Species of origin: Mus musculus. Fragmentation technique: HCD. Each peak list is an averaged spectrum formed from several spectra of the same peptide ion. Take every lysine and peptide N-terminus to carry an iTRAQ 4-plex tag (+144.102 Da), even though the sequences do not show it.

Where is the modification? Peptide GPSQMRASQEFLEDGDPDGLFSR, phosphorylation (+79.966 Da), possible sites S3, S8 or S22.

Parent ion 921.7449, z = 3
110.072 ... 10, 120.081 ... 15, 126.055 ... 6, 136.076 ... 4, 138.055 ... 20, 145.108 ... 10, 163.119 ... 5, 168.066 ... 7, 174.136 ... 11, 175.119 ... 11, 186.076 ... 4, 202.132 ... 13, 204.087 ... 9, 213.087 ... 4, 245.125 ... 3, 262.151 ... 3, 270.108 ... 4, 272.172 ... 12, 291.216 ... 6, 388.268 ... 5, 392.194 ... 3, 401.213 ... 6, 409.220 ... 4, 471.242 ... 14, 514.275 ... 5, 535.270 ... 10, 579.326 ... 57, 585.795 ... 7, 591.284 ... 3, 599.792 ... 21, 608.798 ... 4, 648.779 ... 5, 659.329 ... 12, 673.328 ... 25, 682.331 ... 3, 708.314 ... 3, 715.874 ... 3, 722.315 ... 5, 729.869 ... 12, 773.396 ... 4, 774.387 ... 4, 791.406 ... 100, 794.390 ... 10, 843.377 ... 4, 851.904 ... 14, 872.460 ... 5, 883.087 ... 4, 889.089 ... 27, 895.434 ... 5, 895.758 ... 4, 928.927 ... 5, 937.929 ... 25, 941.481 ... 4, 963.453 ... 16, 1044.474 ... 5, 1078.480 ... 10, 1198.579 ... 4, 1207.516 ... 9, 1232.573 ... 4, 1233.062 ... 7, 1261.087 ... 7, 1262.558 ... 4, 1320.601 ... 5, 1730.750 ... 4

The fragment evidence, b6++ at 401.213, b4 at 514.275 and b7 at 872.460, agrees with S8 but not with S3. y5 at 579.326, y7 at 791.406 and y9 at 963.453 can be matched with the modification on S8, but not with it on S22. S8 carries the modification: GPSQMRAS[Phospho]QEFLEDGDPDGLFSR.

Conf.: confident
Peaks accounted for:
- Imm-F, 120.081
- tag ion, 145.108
- a1, 174.136
- y1, 175.119
- b1, 202.132
- internal-DP, 213.087
- y2-NH3, 245.125
- y2, 262.151
- internal-GDP, 270.108
- y3-NH3, 392.194
- b6++, 401.213
- y3, 409.220
- b8-H3PO4++, 471.242
- b4, 514.275
- b9-H3PO4++, 535.270
- y5, 579.326
- b10-H3PO4++, 599.792
- b10++, 648.779
- b11-H3PO4++, 673.328
- b11++, 722.315
- b12-H3PO4++, 729.869
- y7-H2O, 773.396
- y7-NH3, 774.387
- y7, 791.406
- b13-H3PO4++, 794.390
- b13++, 843.377
- b14-H3PO4++, 851.904
- b7, 872.460
- prec-H3PO4+++, 889.089
- b16-H3PO4++, 937.929
- b8-H3PO4, 941.481
- y9, 963.453
- y10, 1078.480
- b10-H3PO4, 1198.579
- y11, 1207.516
- y22-H3PO4++, 1232.573
- y22-H3PO4++ 13C, 1233.062
- y12, 1320.601